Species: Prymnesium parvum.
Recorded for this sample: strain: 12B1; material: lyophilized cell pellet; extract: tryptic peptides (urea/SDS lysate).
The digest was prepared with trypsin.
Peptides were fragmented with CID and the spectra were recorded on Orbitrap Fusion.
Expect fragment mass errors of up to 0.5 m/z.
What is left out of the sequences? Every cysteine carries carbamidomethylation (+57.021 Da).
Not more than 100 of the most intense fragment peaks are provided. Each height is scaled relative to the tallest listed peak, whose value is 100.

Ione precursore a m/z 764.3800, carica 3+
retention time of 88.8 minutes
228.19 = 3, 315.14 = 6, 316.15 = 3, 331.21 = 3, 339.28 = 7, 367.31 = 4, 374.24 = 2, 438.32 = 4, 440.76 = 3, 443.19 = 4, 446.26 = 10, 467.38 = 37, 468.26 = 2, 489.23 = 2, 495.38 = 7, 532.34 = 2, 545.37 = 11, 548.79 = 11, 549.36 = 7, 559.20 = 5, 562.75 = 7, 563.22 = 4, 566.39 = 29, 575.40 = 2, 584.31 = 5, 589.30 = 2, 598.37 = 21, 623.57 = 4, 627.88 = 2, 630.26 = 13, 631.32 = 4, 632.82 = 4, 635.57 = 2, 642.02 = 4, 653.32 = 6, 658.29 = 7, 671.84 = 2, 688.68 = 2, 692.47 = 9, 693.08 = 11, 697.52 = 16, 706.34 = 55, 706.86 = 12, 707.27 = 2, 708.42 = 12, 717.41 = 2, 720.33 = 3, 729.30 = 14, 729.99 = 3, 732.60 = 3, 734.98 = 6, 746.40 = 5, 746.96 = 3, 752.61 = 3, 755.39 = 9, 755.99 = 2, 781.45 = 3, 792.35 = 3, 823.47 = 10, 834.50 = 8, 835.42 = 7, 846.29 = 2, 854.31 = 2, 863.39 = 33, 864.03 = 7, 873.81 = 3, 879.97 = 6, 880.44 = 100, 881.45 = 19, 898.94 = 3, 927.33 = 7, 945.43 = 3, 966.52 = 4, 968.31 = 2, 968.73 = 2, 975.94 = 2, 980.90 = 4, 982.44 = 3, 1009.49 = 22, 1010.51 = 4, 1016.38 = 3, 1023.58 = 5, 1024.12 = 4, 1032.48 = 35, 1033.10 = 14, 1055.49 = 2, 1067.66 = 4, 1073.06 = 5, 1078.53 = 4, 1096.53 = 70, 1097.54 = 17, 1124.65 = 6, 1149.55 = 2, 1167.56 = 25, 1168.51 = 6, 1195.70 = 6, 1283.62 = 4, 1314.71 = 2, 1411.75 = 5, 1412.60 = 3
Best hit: VKPIGAPGCPFASEGDYVDALK (99%)
Molecular formula: C103H159N25O32S
Share of listed intensity explained: 65%
Bonds covered: 14 of 21
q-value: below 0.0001
Protein: Ubiquitin-like domain-containing protein (AB1Y20_019532, A0AB34JSS4)
Position in protein: 151-172
Protein's organism: Prymnesium parvum
Observed mass: 2290.118 Da
Explained peaks: y3 (331.21), y4 (446.26), y5 (545.37), y6 (708.42), y7 (823.47), y9 (1009.49), y10 (1096.53), y10(2+) (548.79), y11 (1167.56), y11(2+) (584.31), y12 (1314.71), y16(2+) (863.39), y17(2+) (898.94), y20(2+) (1032.48), b2 (228.19), b4 (438.32), b5 (495.38), b6 (566.39), b11 (1124.65), b12 (1195.70), b12(2+) (598.37), b15(2+) (734.98), b16(2+) (792.35), b21(2+) (1073.06), y10-H2O (1078.53), a5 (467.38), a8 (692.47), b14-H2O(2+) or y13-H2O(2+) (697.52), y13(2+) or b14(2+) (706.34), y8 or b9 (880.44), y9 13C (1010.51), y10 13C (1097.54), y11 13C (1168.51)